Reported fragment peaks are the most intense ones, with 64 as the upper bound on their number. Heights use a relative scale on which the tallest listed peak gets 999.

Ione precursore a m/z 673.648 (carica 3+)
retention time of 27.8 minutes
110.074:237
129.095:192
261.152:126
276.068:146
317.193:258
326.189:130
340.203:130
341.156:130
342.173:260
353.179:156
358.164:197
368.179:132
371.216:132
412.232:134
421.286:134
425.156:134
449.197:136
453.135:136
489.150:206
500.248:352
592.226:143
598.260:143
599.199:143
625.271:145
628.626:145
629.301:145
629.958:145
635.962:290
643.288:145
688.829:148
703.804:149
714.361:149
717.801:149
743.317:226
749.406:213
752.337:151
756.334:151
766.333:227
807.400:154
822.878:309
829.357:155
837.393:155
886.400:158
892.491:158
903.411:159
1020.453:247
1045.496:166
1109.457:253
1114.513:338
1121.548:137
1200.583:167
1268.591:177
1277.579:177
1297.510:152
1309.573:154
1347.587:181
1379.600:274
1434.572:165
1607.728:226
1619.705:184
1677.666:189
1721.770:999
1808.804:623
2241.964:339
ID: LPSTEDVYDCRVEHWGL
ID confidence: good
Formula: C89H131N23O29S
Calculated monoisotopic mass: 2017.9204 Da
Bond coverage: 7 of 16
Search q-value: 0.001
Protein match: HLA class II histocompatibility antigen, DR alpha chain (HLA-DRA, P01903)
Location: 179-195
Observed mass: 2017.922 Da
Order not fixed by the main ion series: L1-P2, T4-D6, C10-H14, W15-L17
Annotated peaks: 500.248 y8^2+, 1114.513 y9, 1277.579 y10, 688.829 y11^2+, 1721.770 y14, 1808.804 y15, 1020.453 b9, 822.878 b14^2+, 110.074 immonium H

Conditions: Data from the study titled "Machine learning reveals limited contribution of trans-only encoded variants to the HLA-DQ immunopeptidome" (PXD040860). Taxonomy: Homo sapiens. Digestion protocol: none (no protease). Measurements were performed with TripleTOF 5600 as the instrument.